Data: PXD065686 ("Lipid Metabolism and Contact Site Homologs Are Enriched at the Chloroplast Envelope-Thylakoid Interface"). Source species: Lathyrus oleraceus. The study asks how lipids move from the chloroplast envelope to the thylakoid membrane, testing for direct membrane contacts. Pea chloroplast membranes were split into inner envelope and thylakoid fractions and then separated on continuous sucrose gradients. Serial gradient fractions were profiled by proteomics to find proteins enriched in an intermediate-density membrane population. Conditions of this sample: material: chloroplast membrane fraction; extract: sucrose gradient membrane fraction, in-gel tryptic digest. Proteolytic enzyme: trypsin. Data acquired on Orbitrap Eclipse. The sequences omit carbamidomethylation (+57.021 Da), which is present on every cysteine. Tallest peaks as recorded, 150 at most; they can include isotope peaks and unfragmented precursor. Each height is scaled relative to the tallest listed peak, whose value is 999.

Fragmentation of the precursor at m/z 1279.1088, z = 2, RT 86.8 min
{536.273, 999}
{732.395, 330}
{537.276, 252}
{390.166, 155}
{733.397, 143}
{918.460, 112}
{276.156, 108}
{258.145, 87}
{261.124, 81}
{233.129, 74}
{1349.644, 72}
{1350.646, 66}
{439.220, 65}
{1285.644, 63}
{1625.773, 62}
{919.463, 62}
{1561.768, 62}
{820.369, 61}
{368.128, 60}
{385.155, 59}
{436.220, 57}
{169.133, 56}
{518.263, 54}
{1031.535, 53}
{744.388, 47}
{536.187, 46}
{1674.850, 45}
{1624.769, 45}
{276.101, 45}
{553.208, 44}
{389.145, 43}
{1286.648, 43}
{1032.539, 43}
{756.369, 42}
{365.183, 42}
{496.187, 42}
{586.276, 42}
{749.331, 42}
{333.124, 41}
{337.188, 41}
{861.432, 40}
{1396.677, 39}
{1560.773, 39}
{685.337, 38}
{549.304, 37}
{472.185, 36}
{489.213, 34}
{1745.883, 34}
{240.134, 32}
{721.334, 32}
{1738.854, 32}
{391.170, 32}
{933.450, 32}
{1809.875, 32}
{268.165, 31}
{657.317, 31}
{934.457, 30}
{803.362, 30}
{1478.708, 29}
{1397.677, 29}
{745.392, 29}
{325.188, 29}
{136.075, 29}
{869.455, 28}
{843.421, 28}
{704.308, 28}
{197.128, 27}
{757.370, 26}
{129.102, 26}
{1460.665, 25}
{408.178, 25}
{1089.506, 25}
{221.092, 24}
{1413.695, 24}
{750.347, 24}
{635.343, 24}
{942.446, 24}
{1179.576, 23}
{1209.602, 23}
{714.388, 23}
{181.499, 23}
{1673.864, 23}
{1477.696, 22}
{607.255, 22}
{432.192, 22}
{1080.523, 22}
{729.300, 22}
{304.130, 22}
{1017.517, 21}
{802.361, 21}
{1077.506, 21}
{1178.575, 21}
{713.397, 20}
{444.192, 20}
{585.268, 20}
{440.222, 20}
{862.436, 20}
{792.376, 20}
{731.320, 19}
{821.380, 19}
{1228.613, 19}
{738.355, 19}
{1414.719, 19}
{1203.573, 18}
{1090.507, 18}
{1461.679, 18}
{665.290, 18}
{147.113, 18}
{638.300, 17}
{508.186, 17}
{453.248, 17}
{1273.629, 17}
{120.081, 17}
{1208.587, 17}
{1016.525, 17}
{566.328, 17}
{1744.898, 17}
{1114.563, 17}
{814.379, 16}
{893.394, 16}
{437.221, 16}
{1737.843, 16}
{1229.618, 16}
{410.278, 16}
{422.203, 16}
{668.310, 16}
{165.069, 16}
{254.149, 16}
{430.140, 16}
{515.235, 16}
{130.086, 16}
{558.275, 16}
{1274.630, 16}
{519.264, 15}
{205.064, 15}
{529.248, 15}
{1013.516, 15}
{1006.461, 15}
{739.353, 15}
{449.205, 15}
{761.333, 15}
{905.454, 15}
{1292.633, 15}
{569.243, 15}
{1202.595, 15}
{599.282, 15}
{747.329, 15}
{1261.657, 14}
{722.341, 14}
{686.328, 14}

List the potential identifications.
#1 YGM(ox)QGPVALFQGNM(ox)LGEPVPYEK - firm

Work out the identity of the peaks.
y4 (536.27) | y6 (732.40) | y4 13C (537.28) | internal PYE (390.17) | y6 13C (733.40) | y8 (918.46) | y2 (276.16) | y2-18 (258.15) | internal PY (261.12) | internal PY-28 (233.13) | y12 (1349.64) | y12 13C (1350.65) | y3 (439.22) | y12-64 (1285.64) | y14 13C (1625.77) | y8 13C (919.46) | y14-64 13C (1561.77) | b8 (820.37) | b3 (368.13) | internal PV-28 (169.13) | y4-18 (518.26) | y9 (1031.54) | b5-17 (536.19) | y14 (1624.77) | internal M(ox)Q (276.10) | b5 (553.21) | y12-64 13C (1286.65) | y9 13C (1032.54) | b8-64 (756.37) | b4 (496.19) | b7 (749.33) | internal GM(ox)Q (333.12) | y7 (861.43) | y14-64 (1560.77) | b7-64 (685.34) | b5-64 (489.21) | a7 (721.33) | y15 13C (1738.85) | internal PYE 13C (391.17) | b9 (933.45) | internal PVA (268.17) | b9 13C (934.46) | y13 13C (1478.71) | internal GPVA (325.19) | immonium Y (136.08) | b9-64 (869.46) | y7-18 (843.42) | internal PV (197.13) | b8-64 13C (757.37) | y1-18 (129.10) | y13-17 (1460.67) | b2 (221.09) | y13-64 (1413.70) | y5 (635.34) | y10 13C (1179.58) | y6-18 (714.39) | y15-64 (1673.86) | y13 (1477.70) | b4-64 (432.19) | b10 (1080.52) | b3-64 (304.13) | b8-18 (802.36) | y10 (1178.58) | y3 13C (440.22) | y7 13C (862.44) | a8 (792.38) | b7-18 (731.32) | y13-17 13C (1461.68) | y1 (147.11) | y11-17(2+) (638.30) | immonium F (120.08) | b11 (1208.59) | b10-64 (1016.53) | y16-64 (1744.90) | y15 (1737.84) | internal GPV (254.15) | y1-17 (130.09) | y4-18 13C (519.26) | internal GM(ox) (205.06) | a9 (905.45) | y11 (1292.63) | a7 13C (722.34)

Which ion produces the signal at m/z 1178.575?
It is y10 at m/z 1178.575: the last 10 residues (MLGEPVPYEK), charge 1+.

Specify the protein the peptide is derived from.
Mechanosensitive ion channel MscS domain-containing protein (KIW84_045320, A0A9D4XK46, Pisum sativum), residues 221 to 243.

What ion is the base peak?
The signal at m/z 536.273 is annotated y4: the last 4 residues (PYEK), charge 1+.